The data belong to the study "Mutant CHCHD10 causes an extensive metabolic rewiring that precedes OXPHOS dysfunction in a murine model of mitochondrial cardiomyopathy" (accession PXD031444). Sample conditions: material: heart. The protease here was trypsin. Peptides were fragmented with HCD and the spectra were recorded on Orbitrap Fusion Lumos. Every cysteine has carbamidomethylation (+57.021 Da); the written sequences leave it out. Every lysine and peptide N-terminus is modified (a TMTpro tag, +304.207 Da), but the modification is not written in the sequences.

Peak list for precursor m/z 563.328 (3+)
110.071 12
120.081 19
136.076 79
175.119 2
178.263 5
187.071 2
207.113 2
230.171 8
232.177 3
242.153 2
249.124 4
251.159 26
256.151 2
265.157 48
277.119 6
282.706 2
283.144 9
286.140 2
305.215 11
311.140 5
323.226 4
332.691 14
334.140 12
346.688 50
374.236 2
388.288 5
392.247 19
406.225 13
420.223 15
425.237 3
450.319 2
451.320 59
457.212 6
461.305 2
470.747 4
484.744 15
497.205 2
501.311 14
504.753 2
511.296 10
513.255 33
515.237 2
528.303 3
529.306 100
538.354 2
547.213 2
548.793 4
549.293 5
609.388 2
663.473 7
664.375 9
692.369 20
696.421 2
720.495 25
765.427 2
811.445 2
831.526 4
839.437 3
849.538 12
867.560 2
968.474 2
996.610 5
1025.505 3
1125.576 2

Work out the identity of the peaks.
imm(H) = 110.071 | imm(F) = 120.081 | imm(Y) = 136.076 | internal-EG = 187.071 | internal-FE-CO = 249.124 | b2-H2O 2+ = 256.151 | b2 2+ = 265.157 | internal-FE = 277.119 | y2 2+ = 282.706 | internal-YF-CO = 283.144 | internal-EGV = 286.140 | whole tag = 305.215 | internal-YF = 311.140 | internal-FEG = 334.140 | b3 2+ = 346.688 | b1 = 392.247 | b4 2+ = 420.223 | y1 = 451.320 | b5 2+ = 484.744 | internal-YFEG = 497.205 | a2 = 501.311 | b2-H2O = 511.296 | b6 2+ = 513.255 | b2 = 529.306 | y3 = 663.473 | a3 = 664.375 | b3 = 692.369 | y4 = 720.495 | a4 = 811.445 | y5-H2O = 831.526 | b4 = 839.437 | y5 = 849.538 | b5 = 968.474 | y6 = 996.610 | b6 = 1025.505

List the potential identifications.
SHYFEGVLK
Certainty: high, 99%

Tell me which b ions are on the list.
b1, b2, b3, b4, b5 and b6.

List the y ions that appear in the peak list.
y1, y2, y3, y4, y5 and y6.

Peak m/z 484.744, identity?
m/z 484.744 corresponds to b5 2+, i.e. the first 5 residues (SHYFE), charge 2+.

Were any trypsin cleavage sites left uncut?
No missed cleavages.